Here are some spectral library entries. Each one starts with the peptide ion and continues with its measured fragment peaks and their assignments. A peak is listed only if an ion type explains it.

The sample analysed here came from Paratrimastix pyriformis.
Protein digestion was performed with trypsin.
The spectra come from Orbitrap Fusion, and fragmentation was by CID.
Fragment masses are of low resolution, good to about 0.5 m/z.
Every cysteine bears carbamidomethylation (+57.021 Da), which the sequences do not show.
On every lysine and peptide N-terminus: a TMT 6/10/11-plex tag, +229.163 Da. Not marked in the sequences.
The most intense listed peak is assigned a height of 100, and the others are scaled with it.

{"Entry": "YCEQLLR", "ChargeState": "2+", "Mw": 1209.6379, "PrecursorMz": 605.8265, "ions": [[175.19, 16, "y1"], [288.27, 5, "y2"], [365.26, 12, "a1"], [393.24, 20, "b1"], [529.41, 78, "y4"], [530.59, 6, "y4 isotope"], [553.31, 27, "b2"], [597.17, 69, "precursor-H2O++"], [654.32, 13, "a3"], [658.34, 13, "y5"], [682.28, 78, "b3"], [683.37, 5, "b3 isotope"], [810.44, 90, "b4"], [818.40, 44, "y6"], [923.50, 100, "b5"], [1036.66, 99, "b6"]]}
Estimated confidence: 99%

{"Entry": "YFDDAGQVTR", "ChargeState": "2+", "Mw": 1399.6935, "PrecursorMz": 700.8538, "ions": [[259.25, 3, "y2-NH3"], [365.24, 4, "a1"], [393.31, 10, "b1"], [540.35, 4, "b2"], [560.33, 3, "y5"], [631.29, 100, "y6"], [632.37, 7, "y6 isotope"], [655.29, 52, "b3"], [656.36, 2, "b3 isotope"], [691.99, 16, "precursor-H2O++"], [746.32, 46, "y7"], [747.43, 3, "y7 isotope"], [770.40, 99, "b4"], [841.41, 8, "b5"], [861.35, 7, "y8"], [898.34, 4, "b6"], [1008.65, 19, "y9"], [1026.56, 15, "b7"], [1125.57, 8, "b8"], [1126.41, 1, "b8 isotope"], [1208.66, 2, "b9-H2O"], [1226.79, 6, "b9"]]}
Estimated confidence: 99%